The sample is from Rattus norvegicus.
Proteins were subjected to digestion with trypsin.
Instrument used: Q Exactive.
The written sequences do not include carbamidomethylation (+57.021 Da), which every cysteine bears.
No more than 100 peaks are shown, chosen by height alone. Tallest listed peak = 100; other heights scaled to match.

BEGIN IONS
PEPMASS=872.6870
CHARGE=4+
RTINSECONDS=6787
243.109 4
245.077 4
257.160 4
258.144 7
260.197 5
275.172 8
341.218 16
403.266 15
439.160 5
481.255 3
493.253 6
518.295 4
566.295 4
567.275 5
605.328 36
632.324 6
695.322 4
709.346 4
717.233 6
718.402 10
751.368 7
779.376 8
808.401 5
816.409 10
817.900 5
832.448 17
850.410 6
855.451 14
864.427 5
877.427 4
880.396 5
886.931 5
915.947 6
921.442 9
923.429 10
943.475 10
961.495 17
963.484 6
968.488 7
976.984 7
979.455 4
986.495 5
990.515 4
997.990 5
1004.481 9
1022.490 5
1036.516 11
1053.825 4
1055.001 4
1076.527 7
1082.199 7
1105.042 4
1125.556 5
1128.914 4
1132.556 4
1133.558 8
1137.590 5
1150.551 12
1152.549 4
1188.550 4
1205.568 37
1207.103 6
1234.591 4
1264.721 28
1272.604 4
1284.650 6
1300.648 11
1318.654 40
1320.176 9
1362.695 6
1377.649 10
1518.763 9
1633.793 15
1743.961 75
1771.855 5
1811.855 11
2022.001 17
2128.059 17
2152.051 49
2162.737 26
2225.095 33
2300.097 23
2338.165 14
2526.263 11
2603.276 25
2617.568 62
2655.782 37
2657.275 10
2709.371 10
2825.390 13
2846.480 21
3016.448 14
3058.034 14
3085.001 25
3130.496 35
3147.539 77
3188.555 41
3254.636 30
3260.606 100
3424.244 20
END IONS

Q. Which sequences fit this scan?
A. NLIDEGHAATQLVNQLHDSIIEDENLSDKQK, probability 0.99

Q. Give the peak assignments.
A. 243.109 = int. NQ, 245.077 = int. DE, 257.160 = y2-H2O, 258.144 = y2-NH3, 275.172 = y2, 341.218 = b3, 403.266 = y3, 439.160 = int. DEGH, 481.255 = y8^2, 493.253 = int. NQLH, 518.295 = y4, 567.275 = b5-H2O, 605.328 = y5, 632.324 = b12^2, 709.346 = y18^3, 718.402 = y6, 751.368 = y13-NH3^2, 779.376 = b7, 808.401 = y14-H2O^2, 832.448 = y7, 850.410 = b8, 877.427 = y15-NH3^2, 921.442 = b9, 943.475 = y8-H2O, 961.495 = y8, 968.488 = y26^3, 976.984 = b18-NH3^2, 997.990 = y17-NH3^2, 1004.481 = b10-H2O, 1022.490 = b10, 1055.001 = y18-NH3^2, 1076.527 = y9, 1132.556 = b11-H2O, 1133.558 = b21-NH3^2, 1150.551 = b11, 1188.550 = y10-NH3, 1205.568 = y10, 1300.648 = y11-H2O, 1318.654 = y11, 1362.695 = b13, 1518.763 = y13, 1633.793 = y14, 2152.051 = b20-H2O, 2225.095 = y19, 2338.165 = y20, 2709.371 = y24, 2846.480 = y25, 3130.496 = y28-NH3, 3147.539 = y28, 3260.606 = y29

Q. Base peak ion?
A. The peak at m/z 3260.606 is the ion y29, which here means the last 29 residues (IDEGHAATQLVNQLHDSIIEDENLSDKQK), charge 1+.

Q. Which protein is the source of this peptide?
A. Replication factor C subunit 4 (Rfc4, F7FPS8), residues 295 to 325.

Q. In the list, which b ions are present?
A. b3, b7, b8, b9, b10, b11, b12 and b13.

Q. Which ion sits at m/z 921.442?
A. m/z 921.442 is due to b9, that is, the first 9 residues (NLIDEGHAA), charge 1+.